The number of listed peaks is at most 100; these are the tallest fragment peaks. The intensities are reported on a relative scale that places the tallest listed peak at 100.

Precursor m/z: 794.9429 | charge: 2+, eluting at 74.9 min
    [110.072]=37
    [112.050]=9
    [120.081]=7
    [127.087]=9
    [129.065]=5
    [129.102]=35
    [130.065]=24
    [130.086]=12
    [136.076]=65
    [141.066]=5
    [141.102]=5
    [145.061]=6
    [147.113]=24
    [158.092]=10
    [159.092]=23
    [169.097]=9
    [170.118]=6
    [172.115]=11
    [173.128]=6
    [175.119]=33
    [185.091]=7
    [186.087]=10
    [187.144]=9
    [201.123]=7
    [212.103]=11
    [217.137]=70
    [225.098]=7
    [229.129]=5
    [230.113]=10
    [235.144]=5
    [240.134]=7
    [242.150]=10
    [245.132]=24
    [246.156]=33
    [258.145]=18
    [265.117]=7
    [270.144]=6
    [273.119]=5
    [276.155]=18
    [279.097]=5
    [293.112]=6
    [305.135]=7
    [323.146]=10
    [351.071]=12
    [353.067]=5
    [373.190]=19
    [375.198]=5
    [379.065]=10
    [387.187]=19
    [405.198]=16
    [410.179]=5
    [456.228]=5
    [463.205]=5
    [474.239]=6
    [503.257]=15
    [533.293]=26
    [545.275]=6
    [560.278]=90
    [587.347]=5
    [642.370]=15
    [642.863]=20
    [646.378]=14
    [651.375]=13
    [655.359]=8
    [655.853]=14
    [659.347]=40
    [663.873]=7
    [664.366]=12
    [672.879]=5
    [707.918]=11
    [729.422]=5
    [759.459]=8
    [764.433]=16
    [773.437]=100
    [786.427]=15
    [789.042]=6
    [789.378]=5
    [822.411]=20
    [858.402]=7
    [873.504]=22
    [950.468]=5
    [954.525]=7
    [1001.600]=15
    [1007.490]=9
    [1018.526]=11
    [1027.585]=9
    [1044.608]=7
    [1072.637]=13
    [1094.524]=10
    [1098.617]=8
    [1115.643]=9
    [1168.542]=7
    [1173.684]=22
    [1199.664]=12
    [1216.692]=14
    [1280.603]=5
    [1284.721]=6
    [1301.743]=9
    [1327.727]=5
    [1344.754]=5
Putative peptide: MLQTAK(carb)NLLKEEK
ID confidence: 90%
Could also be: -
Chemical formula: C68H121N19O22S
Theoretical neutral mass: 1587.8654 Da
Intensity explained: 31%
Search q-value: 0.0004
Organism: Homo sapiens
Stretches of unproven order: none
Assignments: y1-H2O = 129.102 | y1-NH3 = 130.086 | y1 = 147.113 | a2 = 217.137 | b2 = 245.132 | y2-H2O = 258.145 | y2 = 276.155 | b3 = 373.190 | y3-H2O = 387.187 | y3 = 405.198 | b4-H2O = 456.228 | b4 = 474.239 | y4 = 533.293 | b5 = 545.275 | y5 = 646.378 | y11-H2O++ = 663.873 | y11-NH3++ = 664.366 | y11++ = 672.879 | y12++ = 729.422 | y6 = 759.459 | prec-NH3++ = 786.427 | y7 = 873.504 | y8-NH3 = 1027.585 | y8 = 1044.608 | y9-NH3 = 1098.617 | y9 = 1115.643 | y10-NH3 = 1199.664 | y10 = 1216.692 | y11-NH3 = 1327.727 | y11 = 1344.754

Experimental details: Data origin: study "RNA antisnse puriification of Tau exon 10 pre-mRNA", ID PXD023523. The sample is from Homo sapiens. Recorded for this sample: strain: SH-SY5Y; material: cells; genotype: stably expressing Tau minigene; treatment: Tau minigene pre-mRNA probe pull-down; extract: RNA antisense purification after UV crosslinking. Proteins were proteolysed with trypsin. Acquisition: HCD on Q Exactive HF.